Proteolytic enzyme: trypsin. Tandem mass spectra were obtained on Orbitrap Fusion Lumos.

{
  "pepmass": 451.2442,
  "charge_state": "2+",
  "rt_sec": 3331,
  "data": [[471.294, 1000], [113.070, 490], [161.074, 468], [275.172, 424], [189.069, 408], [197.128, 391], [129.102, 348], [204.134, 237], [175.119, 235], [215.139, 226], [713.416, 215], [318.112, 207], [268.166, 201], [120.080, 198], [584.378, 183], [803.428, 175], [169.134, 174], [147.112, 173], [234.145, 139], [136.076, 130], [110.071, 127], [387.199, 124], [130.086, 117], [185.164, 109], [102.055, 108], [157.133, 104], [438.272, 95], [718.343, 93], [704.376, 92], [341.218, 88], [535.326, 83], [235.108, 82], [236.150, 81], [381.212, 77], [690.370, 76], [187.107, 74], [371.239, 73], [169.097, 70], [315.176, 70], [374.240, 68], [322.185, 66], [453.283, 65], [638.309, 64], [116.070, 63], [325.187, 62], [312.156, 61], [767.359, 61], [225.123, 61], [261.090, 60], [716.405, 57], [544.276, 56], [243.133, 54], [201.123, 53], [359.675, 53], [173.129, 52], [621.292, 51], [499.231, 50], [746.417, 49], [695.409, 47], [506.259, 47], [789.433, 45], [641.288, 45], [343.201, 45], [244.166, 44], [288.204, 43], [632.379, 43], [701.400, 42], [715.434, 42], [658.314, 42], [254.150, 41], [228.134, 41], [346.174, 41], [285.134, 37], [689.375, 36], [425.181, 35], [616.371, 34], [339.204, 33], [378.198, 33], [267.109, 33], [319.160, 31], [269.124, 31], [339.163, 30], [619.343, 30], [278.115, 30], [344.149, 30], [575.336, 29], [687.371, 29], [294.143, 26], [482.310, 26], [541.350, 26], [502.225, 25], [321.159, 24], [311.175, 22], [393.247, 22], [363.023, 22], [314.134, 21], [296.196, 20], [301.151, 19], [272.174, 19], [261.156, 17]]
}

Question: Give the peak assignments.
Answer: 102.055 imm E | 129.102 y(1)-H2O | 130.086 y(1)-NH3 | 147.112 y(1) | 161.074 a(2) | 187.107 y(2)-NH3 | 189.069 b(2) | 204.134 y(2) | 228.134 internal-VAG | 236.150 y(5)++ | 268.166 internal-PVA | 275.172 y(3) | 318.112 b(3) | 325.187 internal-PVAG | 374.240 y(4) | 471.294 y(5) | 584.378 y(6) | 695.409 y(7)-H2O | 713.416 y(7)

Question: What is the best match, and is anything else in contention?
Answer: GMEIPVAGK
Match confidence: very strong